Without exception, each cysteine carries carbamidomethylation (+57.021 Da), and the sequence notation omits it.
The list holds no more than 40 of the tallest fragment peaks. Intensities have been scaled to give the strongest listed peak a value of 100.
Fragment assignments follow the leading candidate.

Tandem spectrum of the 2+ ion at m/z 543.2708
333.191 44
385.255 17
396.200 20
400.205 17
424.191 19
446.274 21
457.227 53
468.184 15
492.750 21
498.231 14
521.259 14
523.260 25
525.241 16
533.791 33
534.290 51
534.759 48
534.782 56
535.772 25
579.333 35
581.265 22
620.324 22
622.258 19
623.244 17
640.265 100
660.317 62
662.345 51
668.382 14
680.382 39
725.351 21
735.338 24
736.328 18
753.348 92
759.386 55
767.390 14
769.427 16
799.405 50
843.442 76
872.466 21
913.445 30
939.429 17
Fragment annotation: y2+ +WK at 333.191, y3+ +I at 446.274, y5+ +TD at 662.345, y6+ +H at 799.405, y6++ at 400.205, y7+ +N at 913.445, y7++ at 457.227, y8++ +A at 492.750, b4+ at 424.191, b5+ +T at 525.241, b6+ +D at 640.265, b7+ +I at 753.348, b8+ +W at 939.429, b6-H2O+ at 622.258, b6-NH3+ at 623.244, b7-H2O+ at 735.338, b7-NH3+ at 736.328, a4+ at 396.200, a7+ at 725.351, parent-NH3++ at 534.759, internal NHTD at 468.184
Assignment: TANHTDIWK [confident]
Mods: none
Mass error: -2.9 ppm
Matched intensity: 54%
Observed mass: 1084.527 Da
Residues whose order the peaks leave open: none
Likely also present: QIYTGHPLR, charge 2, m/z 542.80; its peaks: y3+ at 385.255, y5+ at 579.333, y6+ at 680.382, y7+ at 843.442

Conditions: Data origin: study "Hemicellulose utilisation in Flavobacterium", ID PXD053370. Material from Flavobacterium sp. F52 was analysed. Sample details: material: whole cells; medium: minimal A medium with glucose. The peptides come from proteins digested with trypsin. Instrument of acquisition: Orbitrap Fusion.